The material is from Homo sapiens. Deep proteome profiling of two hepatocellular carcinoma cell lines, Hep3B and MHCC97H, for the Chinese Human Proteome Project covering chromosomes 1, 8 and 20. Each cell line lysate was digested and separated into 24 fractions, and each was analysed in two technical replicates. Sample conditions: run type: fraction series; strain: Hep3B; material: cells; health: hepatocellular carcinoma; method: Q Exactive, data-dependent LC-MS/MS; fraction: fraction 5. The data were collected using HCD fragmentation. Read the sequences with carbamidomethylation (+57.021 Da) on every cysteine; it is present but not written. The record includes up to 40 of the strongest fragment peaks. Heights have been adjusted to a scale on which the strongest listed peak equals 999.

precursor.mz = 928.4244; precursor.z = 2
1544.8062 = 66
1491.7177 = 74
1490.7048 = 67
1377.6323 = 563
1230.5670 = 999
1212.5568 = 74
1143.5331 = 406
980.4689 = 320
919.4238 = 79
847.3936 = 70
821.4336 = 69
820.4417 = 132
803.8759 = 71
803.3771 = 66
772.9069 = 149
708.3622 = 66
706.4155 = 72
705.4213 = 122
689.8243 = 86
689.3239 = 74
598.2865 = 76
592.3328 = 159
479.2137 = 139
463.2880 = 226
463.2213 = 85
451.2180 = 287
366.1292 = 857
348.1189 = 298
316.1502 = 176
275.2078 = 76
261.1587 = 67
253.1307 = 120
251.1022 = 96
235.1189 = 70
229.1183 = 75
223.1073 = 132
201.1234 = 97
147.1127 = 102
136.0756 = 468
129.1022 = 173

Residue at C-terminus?
K, lysine.

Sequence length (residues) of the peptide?
Number of residues: 15.

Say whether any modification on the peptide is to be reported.
No modifications to list.

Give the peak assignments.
{"y1 +K": 147.1127, "y2 +K": 275.2078, "y4 +ST": 463.2880, "y5 +E": 592.3328, "y6 +I": 705.4213, "y7 +D": 820.4417, "y8 +C": 980.4689, "y9 +Y": 1143.5331, "y10 +S": 1230.5670, "y11 +F": 1377.6323, "y11²⁺": 689.3239, "y13²⁺ +DL": 803.3771, "b2 +YS": 251.1022, "b3 +D": 366.1292, "b4 +L": 479.2137, "y1-H2O": 129.1022, "y10-H2O": 1212.5568, "b3-H2O": 348.1189, "a2": 223.1073, "a4": 451.2180, "precursor-H2O²⁺": 919.4238, "int(DL-CO)": 201.1234, "int(DL)": 229.1183, "int(LF)": 261.1587, "int(SDL)": 316.1502, "int(SDLF)": 463.2213, "imm(Y)": 136.0756, "y11²⁺ 13C": 689.8243, "y13²⁺ 13C": 803.8759}

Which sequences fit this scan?
1. YSDLFSYCDIESTKK | almost certain

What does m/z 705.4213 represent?
m/z 705.4213 is y6: the last 6 residues (IESTKK), charge 1+.